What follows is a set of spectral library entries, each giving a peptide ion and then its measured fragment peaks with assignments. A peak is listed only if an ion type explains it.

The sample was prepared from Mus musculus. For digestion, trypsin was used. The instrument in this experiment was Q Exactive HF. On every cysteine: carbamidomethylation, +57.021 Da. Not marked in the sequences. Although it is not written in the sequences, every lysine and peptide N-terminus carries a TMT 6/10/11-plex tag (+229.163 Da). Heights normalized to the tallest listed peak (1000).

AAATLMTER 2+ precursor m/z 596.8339
	picco 102.056: 150 (imm E)
	picco 104.053: 228 (imm M)
	picco 112.087: 93 (imm R-NH3)
	picco 158.092: 185 (y1-NH3)
	picco 175.119: 744 (y1)
	picco 203.103: 105 (int TE-CO)
	picco 215.139: 31 (int TL)
	picco 226.119: 91 (int AAT-H2O)
	picco 230.170: 1000 (cleaved tag)
	picco 231.098: 97 (int TE)
	picco 244.130: 52 (int AAT)
	picco 273.213: 174 (a1)
	picco 287.135: 65 (y2-NH3)
	picco 301.208: 215 (b1)
	picco 304.161: 33 (y2)
	picco 344.250: 61 (a2)
	picco 357.211: 67 (int AATL)
	picco 372.245: 229 (b2)
	picco 388.183: 107 (y3-NH3)
	picco 443.282: 249 (b3)
	picco 516.335: 34 (a4)
	picco 519.223: 31 (y4-NH3)
	picco 526.319: 153 (b4-H2O)
	picco 536.251: 34 (y4)
	picco 544.330: 652 (b4)
	picco 629.419: 87 (a5)
	picco 639.407: 108 (b5-H2O)
	picco 657.414: 462 (b5)
	picco 750.378: 30 (y6)
	picco 788.453: 155 (b6)
	picco 821.419: 85 (y7)
	picco 892.454: 107 (y8)
Estimated probability: 99%